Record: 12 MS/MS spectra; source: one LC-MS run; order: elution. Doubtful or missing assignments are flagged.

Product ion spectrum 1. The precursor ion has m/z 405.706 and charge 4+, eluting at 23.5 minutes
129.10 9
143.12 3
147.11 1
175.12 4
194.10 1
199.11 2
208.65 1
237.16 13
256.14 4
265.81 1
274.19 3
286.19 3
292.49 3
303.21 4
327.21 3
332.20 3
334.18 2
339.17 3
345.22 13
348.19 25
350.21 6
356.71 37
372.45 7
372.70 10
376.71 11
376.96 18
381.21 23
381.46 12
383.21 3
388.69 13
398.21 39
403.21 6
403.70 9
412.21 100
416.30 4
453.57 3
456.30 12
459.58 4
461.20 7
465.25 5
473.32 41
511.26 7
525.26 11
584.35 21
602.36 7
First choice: S(ph)RERPSQPEGLRK
Reliability: moderate
Not ruled out: SRERPS(ph)QPEGLRK - very weak
Positional isomers that this scan does not fully resolve.
Protein: Eukaryotic translation initiation factor 4 gamma 1 (EIF4G1, Q04637) | Position in protein: 1194-1206
Annotation (best match):
- y_1, 147.11
- y_2, 303.21
- y_3, 416.30
- y_3++, 208.65
- y_4, 473.32
- y_4++, 237.16
- y_5, 602.36
- y_6++, 350.21
- b_7++, 461.20
- y_1-H2O, 129.10
- y_2-NH3, 286.19
- y_4-NH3, 456.30
- y_5-H2O, 584.35
- b_4-H3PO4++, 256.14
- b_6-H3PO4++, 348.19
- b_7-H3PO4++, 412.21
- b_9-H3PO4++, 525.26
- parent-H3PO4++++, 381.21
- int. GLR, 327.21
- parent-H3PO4++++ iso1, 381.46

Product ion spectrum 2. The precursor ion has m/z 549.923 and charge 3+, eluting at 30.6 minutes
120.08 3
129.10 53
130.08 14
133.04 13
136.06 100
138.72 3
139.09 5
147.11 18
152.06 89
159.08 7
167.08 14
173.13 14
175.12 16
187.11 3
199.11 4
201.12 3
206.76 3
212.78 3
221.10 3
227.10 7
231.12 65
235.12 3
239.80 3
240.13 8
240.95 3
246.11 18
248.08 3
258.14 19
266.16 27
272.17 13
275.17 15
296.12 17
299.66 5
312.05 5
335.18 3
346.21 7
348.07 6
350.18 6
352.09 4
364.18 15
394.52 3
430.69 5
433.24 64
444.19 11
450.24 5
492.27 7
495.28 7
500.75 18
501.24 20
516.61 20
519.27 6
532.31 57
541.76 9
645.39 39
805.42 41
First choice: KHPSS(ph)PEC(cam)LVSAQK
Reliability: strong
Not ruled out: none
Monoisotopic mass: 1646.7488 Da | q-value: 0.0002 | Protein: Nuclear mitotic apparatus protein 1 (NUMA1, Q14980) | Position in protein: 73-86 | Residues the ladder does not order: K1-H2, P3-S4, S5-E7
Annotation:
- y_1, 147.11
- y_2, 275.17
- y_3, 346.21
- y_4, 433.24
- y_5, 532.31
- y_6, 645.39
- y_7, 805.42
- b_2, 266.16
- b_4, 450.24
- y_1-H2O, 129.10
- y_1-NH3, 130.08
- y_2-NH3, 258.14
- b_5-H3PO4, 519.27
- int. PSS(ph), 352.09
- Imm-C(cam), 133.04

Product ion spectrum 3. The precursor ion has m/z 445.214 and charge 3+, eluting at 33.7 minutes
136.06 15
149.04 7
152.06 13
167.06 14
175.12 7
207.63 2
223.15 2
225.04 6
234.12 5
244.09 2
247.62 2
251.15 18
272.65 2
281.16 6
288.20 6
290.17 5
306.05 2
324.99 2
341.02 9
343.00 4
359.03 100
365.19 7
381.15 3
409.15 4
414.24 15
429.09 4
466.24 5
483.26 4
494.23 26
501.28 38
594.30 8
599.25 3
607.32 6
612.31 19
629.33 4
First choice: LHNELQSGS(ph)LR
Reliability: strong
Not ruled out: LHNELQS(ph)GSLR - very weak
Positional isomers that this scan does not fully resolve.
Monoisotopic mass: 1332.6187 Da | Protein: RRP12-like protein (RRP12, Q5JTH9) | Position in protein: 58-68 | Residues the ladder does not order: L1-H2, S7-S9
Annotation (best match):
- y_1, 175.12
- y_2, 288.20
- y_5, 599.25
- b_2, 251.15
- b_3, 365.19
- b_4, 494.23
- b_4++, 247.62
- b_5, 607.32
- y_4-H3PO4, 414.24
- y_4-H3PO4++, 207.63
- y_5-H3PO4, 501.28
- y_6-H3PO4, 629.33
- a_2, 223.15
- a_4, 466.24
- int. HNE, 381.15

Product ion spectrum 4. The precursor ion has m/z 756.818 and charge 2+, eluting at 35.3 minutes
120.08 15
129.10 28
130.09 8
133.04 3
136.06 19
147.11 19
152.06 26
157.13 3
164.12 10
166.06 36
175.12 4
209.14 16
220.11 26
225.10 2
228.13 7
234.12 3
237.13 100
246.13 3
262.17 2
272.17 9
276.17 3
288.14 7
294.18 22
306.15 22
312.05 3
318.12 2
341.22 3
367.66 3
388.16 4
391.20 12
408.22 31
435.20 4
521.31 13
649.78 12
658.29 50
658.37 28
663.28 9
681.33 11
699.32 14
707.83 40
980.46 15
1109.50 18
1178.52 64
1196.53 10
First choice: VHS(ph)ENNAC(cam)INFK
Reliability: very strong
Not ruled out: none
Monoisotopic mass: 1511.6228 Da | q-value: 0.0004 | Protein: Cyclin-dependent kinase 14 (CDK14, O94921) | Position in protein: 93-104 | Residues the ladder does not order: V1-H2, N5-A7
Annotation:
- y_1, 147.11
- y_2, 294.18
- y_3, 408.22
- y_4, 521.31
- y_5, 681.33
- y_8, 980.46
- y_9, 1109.50
- b_2, 237.13
- y_1-H2O, 129.10
- y_1-NH3, 130.09
- y_2-H2O, 276.17
- y_3-NH3, 391.20
- y_10-H3PO4, 1178.52
- y_11-H3PO4++, 658.29
- b_3-H3PO4, 306.15
- b_4-H3PO4, 435.20
- b_6-H3PO4, 663.28
- b_7-H3PO4++, 367.66
- a_2, 209.14
- parent-H3PO4++, 707.83
- int. IN, 228.13
- int. C(cam)IN, 388.16
- Imm-F, 120.08
- Imm-C(cam), 133.04

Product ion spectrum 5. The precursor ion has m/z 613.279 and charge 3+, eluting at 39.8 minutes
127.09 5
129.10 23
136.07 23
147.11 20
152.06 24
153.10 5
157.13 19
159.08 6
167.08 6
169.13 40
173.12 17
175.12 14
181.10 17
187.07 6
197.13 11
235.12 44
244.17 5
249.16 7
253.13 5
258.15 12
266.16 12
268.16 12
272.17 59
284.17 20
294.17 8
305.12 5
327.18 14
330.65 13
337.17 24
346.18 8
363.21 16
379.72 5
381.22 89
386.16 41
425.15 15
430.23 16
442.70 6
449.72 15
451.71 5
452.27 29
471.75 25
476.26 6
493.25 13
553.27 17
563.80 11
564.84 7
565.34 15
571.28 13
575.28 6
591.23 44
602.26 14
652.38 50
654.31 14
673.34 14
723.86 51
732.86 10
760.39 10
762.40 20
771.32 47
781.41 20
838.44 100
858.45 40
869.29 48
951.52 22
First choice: TRS(ph)PS(ph)PTLGESLAPHK
Reliability: very strong
Not ruled out: none
Monoisotopic mass: 1836.8172 Da | Protein: Pleckstrin homology-like domain family B member 1 (PHLDB1, Q86UU1) | Position in protein: 516-531 | Residues the ladder does not order: T1-R2, P4-T7
Annotation:
- y_1, 147.11
- y_2, 284.17
- y_3, 381.22
- y_4, 452.27
- y_5, 565.34
- y_6, 652.38
- y_7, 781.41
- y_8, 838.44
- y_9, 951.52
- y_9++, 476.26
- b_2, 258.15
- b_3, 425.15
- y_1-H2O, 129.10
- y_2-H2O, 266.16
- y_3-H2O, 363.21
- b_3-H3PO4, 327.18
- b_5-H3PO4, 591.23
- b_7-H2O, 869.29
- b_8-H3PO4++, 451.71

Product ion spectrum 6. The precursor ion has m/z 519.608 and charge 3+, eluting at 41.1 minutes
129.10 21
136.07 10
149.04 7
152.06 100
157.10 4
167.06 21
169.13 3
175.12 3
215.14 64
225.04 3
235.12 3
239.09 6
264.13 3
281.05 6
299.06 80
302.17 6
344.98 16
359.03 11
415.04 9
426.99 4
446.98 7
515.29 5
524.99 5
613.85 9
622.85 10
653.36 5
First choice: no confident match

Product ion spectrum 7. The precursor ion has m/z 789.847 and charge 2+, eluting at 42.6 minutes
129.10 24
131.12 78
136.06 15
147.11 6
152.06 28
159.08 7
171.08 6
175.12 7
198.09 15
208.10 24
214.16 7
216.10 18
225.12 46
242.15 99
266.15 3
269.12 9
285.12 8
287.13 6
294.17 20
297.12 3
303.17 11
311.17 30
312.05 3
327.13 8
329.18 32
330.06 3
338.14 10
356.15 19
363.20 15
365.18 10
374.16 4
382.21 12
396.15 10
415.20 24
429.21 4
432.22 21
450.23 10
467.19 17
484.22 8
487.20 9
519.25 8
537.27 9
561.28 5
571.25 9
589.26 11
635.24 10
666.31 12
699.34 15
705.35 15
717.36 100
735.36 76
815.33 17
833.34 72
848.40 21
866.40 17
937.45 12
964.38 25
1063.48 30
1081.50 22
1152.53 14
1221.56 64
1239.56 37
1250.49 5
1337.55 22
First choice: LQSAGSAMPTSSS(ph)FK
Reliability: moderate
Not ruled out: LQSAGSAMPTSS(ph)SFK - very weak
Positional isomers that this scan does not fully resolve.
Protein: Centrosomal protein of 170 kDa (CEP170, Q5SW79) | Position in protein: 1268-1282
Annotation (best match):
- y_1, 147.11
- y_5, 635.24
- y_7, 833.34
- y_8, 964.38
- y_13, 1337.55
- b_2, 242.15
- b_3, 329.18
- y_1-H2O, 129.10
- y_3-H3PO4, 363.20
- y_4-H3PO4, 450.23
- y_5-H3PO4, 537.27
- y_7-H3PO4, 735.36
- y_7-H2O, 815.33
- y_8-H3PO4, 866.40
- y_9-H3PO4, 937.45
- y_11-H3PO4, 1081.50
- y_12-H3PO4, 1152.53
- y_13-H3PO4, 1239.56
- b_2-NH3, 225.12
- b_3-H2O, 311.17
- b_4-H2O, 382.21
- a_2, 214.16
- int. SA, 159.08
- int. QS-H2O, 198.09
- int. QS, 216.10
- int. QSA-H2O, 269.12
- int. QSA, 287.13

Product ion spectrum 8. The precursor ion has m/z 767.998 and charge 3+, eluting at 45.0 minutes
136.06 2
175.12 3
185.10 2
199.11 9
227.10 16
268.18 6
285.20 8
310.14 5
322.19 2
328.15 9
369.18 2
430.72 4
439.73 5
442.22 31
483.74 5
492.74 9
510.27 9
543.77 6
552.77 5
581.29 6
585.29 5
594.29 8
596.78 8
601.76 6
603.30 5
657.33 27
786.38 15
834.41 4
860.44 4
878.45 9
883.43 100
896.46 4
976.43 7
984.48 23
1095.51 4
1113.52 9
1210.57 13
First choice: KRPTS(ph)TSSS(ph)PETPEFSTFR
Reliability: very weak
Not ruled out: KRPTSTS(ph)SS(ph)PETPEFSTFR - very weak; KRPTSTSS(ph)S(ph)PETPEFSTFR - very weak; KRPT(ph)STSSS(ph)PETPEFSTFR - very weak
Positional isomers that this scan does not fully resolve.
Annotation (best match):
- y_1, 175.12
- y_2, 322.19
- y_4, 510.27
- y_5, 657.33
- y_6, 786.38
- y_7, 883.43
- y_7++, 442.22
- y_8, 984.48
- y_8++, 492.74
- y_9, 1113.52
- y_10, 1210.57
- b_2, 285.20
- y_8-H2O++, 483.74
- y_9-H2O, 1095.51
- y_10-H2O++, 596.78
- b_2-NH3, 268.18
- int. PT, 199.11
- int. PE, 227.10
- int. PET-H2O, 310.14
- int. PET, 328.15

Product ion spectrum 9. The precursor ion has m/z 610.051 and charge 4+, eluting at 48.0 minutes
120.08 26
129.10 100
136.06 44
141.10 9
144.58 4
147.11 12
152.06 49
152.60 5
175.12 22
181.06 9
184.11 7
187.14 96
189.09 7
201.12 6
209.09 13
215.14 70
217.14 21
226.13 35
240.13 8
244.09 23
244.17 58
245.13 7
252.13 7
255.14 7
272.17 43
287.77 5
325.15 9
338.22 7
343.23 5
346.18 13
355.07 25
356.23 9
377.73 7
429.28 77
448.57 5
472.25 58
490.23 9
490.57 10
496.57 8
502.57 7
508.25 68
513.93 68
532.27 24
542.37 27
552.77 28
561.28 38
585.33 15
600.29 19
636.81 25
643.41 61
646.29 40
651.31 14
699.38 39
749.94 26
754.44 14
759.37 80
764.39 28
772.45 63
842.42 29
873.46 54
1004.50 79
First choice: NKLEDELKDDAQS(ph)VETLGKPK
Reliability: strong
Not ruled out: none
Monoisotopic mass: 2436.1785 Da | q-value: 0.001 | Protein: Protein ELYS (AHCTF1, Q8WYP5) | Position in protein: 2169-2189 | Residues the ladder does not order: N1-L3, E4-D5, E6-L7, K8-V14, G18-K19
Annotation:
- y_1, 147.11
- y_2, 244.17
- y_4, 429.28
- y_5, 542.37
- y_6, 643.41
- y_7, 772.45
- b_3, 356.23
- b_5, 600.29
- b_7, 842.42
- y_1-H2O, 129.10
- y_7-H2O, 754.44
- y_7-H2O++, 377.73
- b_3-H2O, 338.22

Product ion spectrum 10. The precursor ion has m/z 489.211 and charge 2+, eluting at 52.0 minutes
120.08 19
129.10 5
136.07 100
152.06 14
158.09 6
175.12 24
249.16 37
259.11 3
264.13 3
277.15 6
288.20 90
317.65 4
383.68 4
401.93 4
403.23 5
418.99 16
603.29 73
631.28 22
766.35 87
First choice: LYS(ph)MDLR
Reliability: strong
Not ruled out: none
Monoisotopic mass: 976.4089 Da | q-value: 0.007 | Protein: Chromobox protein homolog 7 (CBX7, O95931) | Position in protein: 84-90 | Residues the ladder does not order: L1-Y2, S3-M4
Annotation:
- y_1, 175.12
- y_2, 288.20
- y_3, 403.23
- b_2, 277.15
- y_1-NH3, 158.09
- y_5-H3PO4, 603.29
- y_6-H3PO4, 766.35
- y_6-H3PO4++, 383.68
- a_2, 249.16
- Imm-Y, 136.07

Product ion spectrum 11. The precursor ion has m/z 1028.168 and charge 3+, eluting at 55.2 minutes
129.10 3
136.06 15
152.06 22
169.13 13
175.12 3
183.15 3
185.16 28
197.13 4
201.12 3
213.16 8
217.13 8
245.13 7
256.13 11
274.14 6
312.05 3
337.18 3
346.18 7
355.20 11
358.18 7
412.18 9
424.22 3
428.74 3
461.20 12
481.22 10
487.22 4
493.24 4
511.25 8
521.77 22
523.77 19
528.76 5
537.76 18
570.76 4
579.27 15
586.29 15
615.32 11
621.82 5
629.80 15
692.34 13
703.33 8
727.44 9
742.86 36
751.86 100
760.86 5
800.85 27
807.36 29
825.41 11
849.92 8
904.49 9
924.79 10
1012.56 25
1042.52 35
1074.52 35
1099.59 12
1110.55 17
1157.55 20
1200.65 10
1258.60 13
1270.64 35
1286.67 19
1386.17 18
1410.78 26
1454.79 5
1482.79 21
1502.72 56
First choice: no reliable match

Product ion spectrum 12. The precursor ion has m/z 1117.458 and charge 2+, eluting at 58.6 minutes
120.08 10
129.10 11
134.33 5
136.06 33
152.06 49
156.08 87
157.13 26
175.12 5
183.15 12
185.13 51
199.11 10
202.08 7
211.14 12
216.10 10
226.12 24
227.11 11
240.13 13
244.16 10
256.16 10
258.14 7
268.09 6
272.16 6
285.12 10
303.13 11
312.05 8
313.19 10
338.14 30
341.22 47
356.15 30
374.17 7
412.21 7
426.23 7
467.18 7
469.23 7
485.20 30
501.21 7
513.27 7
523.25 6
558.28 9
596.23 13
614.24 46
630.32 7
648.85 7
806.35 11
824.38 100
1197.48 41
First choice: ALASNTSFFSGC(cam)S(ph)PIEEEAH
Reliability: moderate
Not ruled out: ALASNTSFFS(ph)GC(cam)SPIEEEAH - very weak
Positional isomers that this scan does not fully resolve.
Annotation (best match):
- y_1, 156.08
- y_3, 356.15
- y_4, 485.20
- y_5, 614.24
- y_7, 824.38
- b_2, 185.13
- b_3, 256.16
- b_6, 558.28
- y_3-H2O, 338.14
- y_4-H2O, 467.18
- y_5-H2O, 596.23
- y_11-H3PO4, 1197.48
- a_2, 157.13
- int. PI-CO, 183.15
- int. SN, 202.08
- int. PI, 211.14
- int. NT, 216.10
- int. LAS, 272.16
- int. SNT-H2O, 285.12
- int. SNT, 303.13
- int. ASNT, 374.17
- int. PIEE, 469.23
- Imm-F, 120.08

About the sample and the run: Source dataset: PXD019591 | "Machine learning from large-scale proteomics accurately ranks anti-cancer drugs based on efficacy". Material from Homo sapiens was analysed. Sample conditions: material: cancer cell line. Proteins were digested with trypsin. Acquisition was done on Q Exactive Plus.